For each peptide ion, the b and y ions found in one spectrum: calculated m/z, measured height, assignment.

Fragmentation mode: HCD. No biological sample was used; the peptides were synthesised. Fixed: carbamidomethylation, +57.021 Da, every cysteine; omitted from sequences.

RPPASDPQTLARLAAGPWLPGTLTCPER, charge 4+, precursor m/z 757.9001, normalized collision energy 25
1000.047 = 100 b19^2; 515.753 = 89 y9^2; 943.505 = 68 b18^2; 1030.499 = 64 y9; 801.939 = 36 b16^2
802.430 = 30 y22^3; 662.293 = 17 y5; 624.310 = 14 b6; 933.446 = 11 y8; 773.428 = 11 b15^2
737.910 = 9 b14^2; 775.377 = 9 y6; 561.245 = 8 y4; 876.424 = 7 y7; 401.214 = 6 y3
629.339 = 5 b18^3; 572.295 = 5 y10^2; 175.119 = 3 y1; 850.466 = 2 b17^2; 475.738 = 2 b9^2
534.962 = 2 b16^3; 702.391 = 2 b13^2; 254.161 = 2 b2; 667.034 = 2 b19^3; 950.469 = 1 b9
645.849 = 1 b12^2; 567.313 = 1 b17^3; 425.214 = 1 b8^2; 532.280 = 1 b10^2; 1143.583 = 1 y10
742.372 = 1 y13^2; 492.276 = 1 b14^3; 721.363 = 1 b7; 567.799 = 1 b11^2; 823.452 = 1 b24^3

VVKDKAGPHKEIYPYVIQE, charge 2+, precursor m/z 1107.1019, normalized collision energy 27
969.546 = 100 b17^2; 913.004 = 99 b16^2; 1033.575 = 72 b18^2; 748.388 = 36 y6; 1465.816 = 27 b13
863.470 = 21 b15^2; 1302.753 = 14 b12; 276.119 = 12 y2; 911.451 = 12 y7; 389.203 = 11 y3
733.412 = 10 b13^2; 442.266 = 7 b4; 641.398 = 7 b6; 1060.626 = 6 b10; 698.420 = 6 b7
570.361 = 5 b5; 932.531 = 5 b9; 1825.001 = 4 b16; 1008.033 = 4 y17^2; 781.938 = 3 b14^2
886.473 = 3 y15^2; 1938.085 = 3 b17; 1189.669 = 3 b11; 1725.932 = 3 b15; 1572.806 = 3 y13
1515.784 = 3 y12; 943.986 = 3 y16^2; 1281.672 = 3 y10; 488.271 = 2 y4; 1643.843 = 2 y14
651.880 = 1 b12^2; 199.144 = 1 b2

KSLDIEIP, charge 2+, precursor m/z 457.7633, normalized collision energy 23
116.071 = 100 y1; 799.456 = 96 b7; 686.372 = 46 b6; 229.155 = 8 y2; 557.329 = 7 b5
343.690 = 4 b6^2; 444.245 = 3 b4; 329.218 = 1 b3; 400.232 = 1 b7^2